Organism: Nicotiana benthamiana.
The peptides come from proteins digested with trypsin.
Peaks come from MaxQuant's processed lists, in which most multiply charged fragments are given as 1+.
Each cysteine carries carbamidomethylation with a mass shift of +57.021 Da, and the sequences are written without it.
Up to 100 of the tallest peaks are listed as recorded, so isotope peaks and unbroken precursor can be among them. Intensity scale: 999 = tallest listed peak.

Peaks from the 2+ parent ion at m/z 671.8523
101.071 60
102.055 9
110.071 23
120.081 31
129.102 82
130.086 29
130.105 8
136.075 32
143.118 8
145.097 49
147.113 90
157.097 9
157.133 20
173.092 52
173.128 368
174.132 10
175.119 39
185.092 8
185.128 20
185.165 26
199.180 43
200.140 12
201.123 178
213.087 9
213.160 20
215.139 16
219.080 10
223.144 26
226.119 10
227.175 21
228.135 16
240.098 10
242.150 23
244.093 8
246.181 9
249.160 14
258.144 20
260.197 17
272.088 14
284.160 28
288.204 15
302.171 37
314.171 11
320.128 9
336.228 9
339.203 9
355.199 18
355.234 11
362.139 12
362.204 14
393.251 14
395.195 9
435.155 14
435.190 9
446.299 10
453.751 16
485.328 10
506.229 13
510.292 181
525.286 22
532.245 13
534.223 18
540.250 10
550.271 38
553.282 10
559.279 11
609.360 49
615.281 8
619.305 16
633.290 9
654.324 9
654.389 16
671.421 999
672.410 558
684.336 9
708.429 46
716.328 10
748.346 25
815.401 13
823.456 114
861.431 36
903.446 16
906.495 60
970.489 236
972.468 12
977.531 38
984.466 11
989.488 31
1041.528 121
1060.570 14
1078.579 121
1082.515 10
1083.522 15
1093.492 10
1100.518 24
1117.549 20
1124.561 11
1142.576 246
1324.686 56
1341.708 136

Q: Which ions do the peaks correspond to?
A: y1 = 147.113 | y2 = 260.197 | y4 = 510.292 | y5 = 609.360 | y6 = 708.429 | y7 = 823.456 | y8 = 970.489 | y9 = 1041.528 | y10 = 1142.576 | b2 = 201.123 | b3 = 302.171 | y1-H2O = 129.102 | y1-NH3 = 130.086 | y8-CH4SO = 906.495 | y9-CH4SO = 977.531 | y10-CH4SO = 1078.579 | y10-H2O = 1124.561 | b3-H2O = 284.160 | b4-H2O = 355.199 | b7-H2O = 716.328 | b8-H2O = 815.401 | a2 = 173.128 | int TA-CO = 145.097 | int TA = 173.092 | int AM[Oxidation] = 219.080 | int DVV = 314.171 | int TAM[Oxidation] = 320.128 | int M[Oxidation]DV = 362.139 | int VVY = 362.204 | int TAM[Oxidation]D = 435.155 | immonium Y = 136.075 | y1-H2O iso1 = 130.105 | a2 iso1 = 174.132

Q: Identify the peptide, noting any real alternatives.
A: TVTAM[Oxidation]DVVYSLK
Chance of being right: 0.99

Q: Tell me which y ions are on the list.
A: y1, y2, y4, y5, y6, y7, y8, y9 and y10.

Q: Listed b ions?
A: b2 and b3.